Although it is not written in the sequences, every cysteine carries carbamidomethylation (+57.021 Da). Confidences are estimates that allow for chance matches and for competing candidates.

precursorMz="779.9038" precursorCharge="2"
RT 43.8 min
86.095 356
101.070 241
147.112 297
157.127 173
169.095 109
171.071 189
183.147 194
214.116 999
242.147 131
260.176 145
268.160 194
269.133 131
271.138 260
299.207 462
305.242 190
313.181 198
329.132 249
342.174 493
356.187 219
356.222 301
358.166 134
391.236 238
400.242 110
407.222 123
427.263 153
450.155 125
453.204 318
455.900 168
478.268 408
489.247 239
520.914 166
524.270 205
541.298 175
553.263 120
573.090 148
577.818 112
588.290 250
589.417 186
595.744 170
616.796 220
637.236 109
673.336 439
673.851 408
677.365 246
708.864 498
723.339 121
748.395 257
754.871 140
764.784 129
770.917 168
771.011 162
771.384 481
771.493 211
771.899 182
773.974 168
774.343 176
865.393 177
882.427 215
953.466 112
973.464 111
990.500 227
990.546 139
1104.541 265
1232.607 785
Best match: AAAIGANNQAAQSMLK (prob. 99%)
Modifications: none
Formula: C64H111N21O22S
Bond coverage: 12 of 15
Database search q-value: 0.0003
Source protein: Proteasome subunit alpha type (L484_017207, W9R3I6)
Residues: 161-176
Neutral mass: 1557.793 Da
Order not shown by the fragments: N8-Q9, M14-L15
Explained peaks: 214.116: b3, 1232.607: y12, 708.864: y14++, 771.384: precursor-NH3++, 673.336: y13++, 478.268: y4, 86.095: imm(L/I), 147.112: y1, 1104.541: y10, 271.138: int QAA, 748.395: y7, 588.290: y11++, 677.365: y6, 101.070: imm(Q), 391.236: y3, 990.500: y9, 616.796: y12++, 882.427: b10, 242.147: int AIG, 953.466: b11, 973.464: y9-NH3

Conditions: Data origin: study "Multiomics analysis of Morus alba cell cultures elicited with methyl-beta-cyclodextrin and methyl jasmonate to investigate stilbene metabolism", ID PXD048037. Sample organism: Morus alba. The sample: material: suspension culture cells; extract: total protein, phenol extraction, tryptic digest. Enzyme: trypsin. The instrument in this experiment was 6550 iFunnel Q-TOF LC/MS; ions were fragmented by CID.